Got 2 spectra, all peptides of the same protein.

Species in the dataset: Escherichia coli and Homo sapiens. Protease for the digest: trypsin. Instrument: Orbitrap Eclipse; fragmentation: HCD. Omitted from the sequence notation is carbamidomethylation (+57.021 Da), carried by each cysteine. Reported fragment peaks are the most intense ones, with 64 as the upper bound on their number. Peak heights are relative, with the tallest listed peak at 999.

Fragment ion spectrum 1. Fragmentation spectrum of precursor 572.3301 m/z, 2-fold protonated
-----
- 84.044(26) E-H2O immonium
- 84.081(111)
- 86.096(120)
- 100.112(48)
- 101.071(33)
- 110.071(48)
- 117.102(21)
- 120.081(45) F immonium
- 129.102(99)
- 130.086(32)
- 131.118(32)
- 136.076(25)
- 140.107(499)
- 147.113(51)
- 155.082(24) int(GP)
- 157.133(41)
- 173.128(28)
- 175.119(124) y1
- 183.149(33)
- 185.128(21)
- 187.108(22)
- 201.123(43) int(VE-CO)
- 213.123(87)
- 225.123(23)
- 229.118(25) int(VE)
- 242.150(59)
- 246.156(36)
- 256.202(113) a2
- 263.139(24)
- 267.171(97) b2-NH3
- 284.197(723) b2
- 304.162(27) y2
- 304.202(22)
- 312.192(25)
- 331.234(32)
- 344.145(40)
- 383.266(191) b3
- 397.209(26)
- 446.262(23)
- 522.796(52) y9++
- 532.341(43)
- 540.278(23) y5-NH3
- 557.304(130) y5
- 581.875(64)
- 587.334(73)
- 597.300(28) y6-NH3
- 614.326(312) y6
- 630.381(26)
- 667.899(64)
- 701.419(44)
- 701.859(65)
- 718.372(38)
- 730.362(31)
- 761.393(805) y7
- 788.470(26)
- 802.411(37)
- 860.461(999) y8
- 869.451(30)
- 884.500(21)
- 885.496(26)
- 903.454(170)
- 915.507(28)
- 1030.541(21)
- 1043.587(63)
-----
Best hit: VK(prop)VFGPGVER [0.90]

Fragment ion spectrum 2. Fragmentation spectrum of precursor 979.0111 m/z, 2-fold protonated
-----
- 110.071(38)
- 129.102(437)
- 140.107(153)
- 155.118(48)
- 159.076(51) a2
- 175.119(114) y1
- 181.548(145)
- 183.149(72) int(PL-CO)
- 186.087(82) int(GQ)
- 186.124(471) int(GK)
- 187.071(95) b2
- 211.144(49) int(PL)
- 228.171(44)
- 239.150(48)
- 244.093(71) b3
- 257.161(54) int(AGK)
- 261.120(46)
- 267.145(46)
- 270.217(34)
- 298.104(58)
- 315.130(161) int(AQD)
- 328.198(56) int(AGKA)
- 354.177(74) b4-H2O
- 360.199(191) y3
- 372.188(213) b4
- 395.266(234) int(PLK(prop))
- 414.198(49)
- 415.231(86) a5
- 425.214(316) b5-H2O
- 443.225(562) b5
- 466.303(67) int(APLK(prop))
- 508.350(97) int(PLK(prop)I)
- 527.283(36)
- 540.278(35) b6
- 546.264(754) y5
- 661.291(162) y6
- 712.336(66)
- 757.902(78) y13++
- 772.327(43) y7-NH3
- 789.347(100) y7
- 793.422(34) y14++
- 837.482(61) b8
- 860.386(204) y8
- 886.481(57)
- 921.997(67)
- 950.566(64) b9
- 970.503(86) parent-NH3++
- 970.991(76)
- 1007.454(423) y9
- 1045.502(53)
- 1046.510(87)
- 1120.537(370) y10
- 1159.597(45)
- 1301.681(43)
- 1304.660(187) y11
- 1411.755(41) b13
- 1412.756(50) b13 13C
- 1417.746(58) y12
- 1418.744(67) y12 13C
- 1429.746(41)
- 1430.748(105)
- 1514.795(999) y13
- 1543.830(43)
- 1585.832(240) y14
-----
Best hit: DAGKAPLK(prop)IFAQDGEGQR [0.90]

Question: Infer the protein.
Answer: Filamin-B (FLNB, O75369, Homo sapiens).